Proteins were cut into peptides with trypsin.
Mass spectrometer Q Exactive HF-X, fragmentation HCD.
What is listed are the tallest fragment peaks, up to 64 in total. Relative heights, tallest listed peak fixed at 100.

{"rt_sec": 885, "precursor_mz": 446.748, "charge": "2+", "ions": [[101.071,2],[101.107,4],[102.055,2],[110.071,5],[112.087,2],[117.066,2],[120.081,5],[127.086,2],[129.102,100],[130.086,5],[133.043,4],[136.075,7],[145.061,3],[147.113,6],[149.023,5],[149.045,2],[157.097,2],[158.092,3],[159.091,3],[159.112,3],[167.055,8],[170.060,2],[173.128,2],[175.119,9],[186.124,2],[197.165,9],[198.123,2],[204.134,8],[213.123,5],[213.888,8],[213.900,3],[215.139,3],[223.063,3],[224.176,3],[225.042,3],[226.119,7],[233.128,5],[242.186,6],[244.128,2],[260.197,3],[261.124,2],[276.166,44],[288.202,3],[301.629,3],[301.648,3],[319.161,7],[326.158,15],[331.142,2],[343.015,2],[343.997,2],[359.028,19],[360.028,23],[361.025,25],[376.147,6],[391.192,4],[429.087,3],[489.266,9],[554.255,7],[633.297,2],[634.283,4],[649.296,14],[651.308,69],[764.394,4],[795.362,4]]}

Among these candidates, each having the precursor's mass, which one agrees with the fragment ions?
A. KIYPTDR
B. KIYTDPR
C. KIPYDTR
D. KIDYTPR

KIPYDTR, candidate C.

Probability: 0.99
Interpreted peaks: a1 = 101.107 | immonium R-NH3 = 112.087 | immonium Y = 136.075 | y1-NH3 = 158.092 | y1 = 175.119 | b2-H2O = 224.176 | b2 = 242.186 | y2 = 276.166 | y5^2 = 326.158 | int PYD = 376.147 | y3 = 391.192 | y4 = 554.255 | y5-H2O = 633.297 | y5-NH3 = 634.283 | y5 = 651.308 | y6 = 764.394